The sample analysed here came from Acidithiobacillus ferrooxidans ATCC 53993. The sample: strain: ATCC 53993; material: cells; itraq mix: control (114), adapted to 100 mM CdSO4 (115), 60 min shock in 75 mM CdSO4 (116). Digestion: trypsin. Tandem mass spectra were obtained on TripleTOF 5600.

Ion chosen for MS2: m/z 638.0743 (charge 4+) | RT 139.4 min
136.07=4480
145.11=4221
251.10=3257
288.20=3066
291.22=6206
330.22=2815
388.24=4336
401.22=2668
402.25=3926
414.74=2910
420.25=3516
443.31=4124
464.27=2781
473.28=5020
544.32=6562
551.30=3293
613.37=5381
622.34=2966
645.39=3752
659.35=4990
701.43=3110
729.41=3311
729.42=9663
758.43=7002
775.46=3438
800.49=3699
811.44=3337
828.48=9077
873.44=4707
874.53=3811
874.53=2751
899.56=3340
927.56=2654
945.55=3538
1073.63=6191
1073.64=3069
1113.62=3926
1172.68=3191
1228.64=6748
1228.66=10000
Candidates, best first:
1) [iTRAQ4plex]-RLWEVVADDVADYDVDQQIR | 99%
PTMs: an iTRAQ 4-plex tag on the N-terminus; Calculated mass: 2548.2680 Da; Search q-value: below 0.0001; Protein match: Transcription termination/antitermination protein NusA (nusA, A0A2W1K6K7); Position in protein: 60-79; Protein's organism: Acidithiobacillus ferrooxidans; Precursor neutral mass: 2548.268 Da; Stretches of unproven order: R1-E4, A7-D8, V10-Y13, I19-R20
Interpreted peaks:
136.07=4480 (imm(Y))
145.11=4221 (tag ion)
251.10=3257 (n/a)
288.20=3066 (y2)
291.22=6206 (n/a)
330.22=2815 (n/a)
388.24=4336 (n/a)
401.22=2668 (n/a)
402.25=3926 (n/a)
414.74=2910 (b5²⁺)
420.25=3516 (n/a)
443.31=4124 (n/a)
464.27=2781 (b6²⁺)
473.28=5020 (n/a)
544.32=6562 (y4)
551.30=3293 (n/a)
613.37=5381 (n/a)
622.34=2966 (n/a)
645.39=3752 (n/a)
659.35=4990 (y5)
701.43=3110 (n/a)
729.41=3311 (n/a)
729.42=9663 (b4)
758.43=7002 (y6)
775.46=3438 (n/a)
800.49=3699 (a5)
811.44=3337 (b5-NH3)
828.48=9077 (b5)
873.44=4707 (y7)
874.53=3811 (n/a)
874.53=2751 (n/a)
899.56=3340 (a6)
927.56=2654 (b6)
945.55=3538 (n/a)
1073.63=6191 (n/a)
1073.64=3069 (n/a)
1113.62=3926 (b8)
1172.68=3191 (n/a)
1228.64=6748 (b9)
1228.66=10000 (n/a)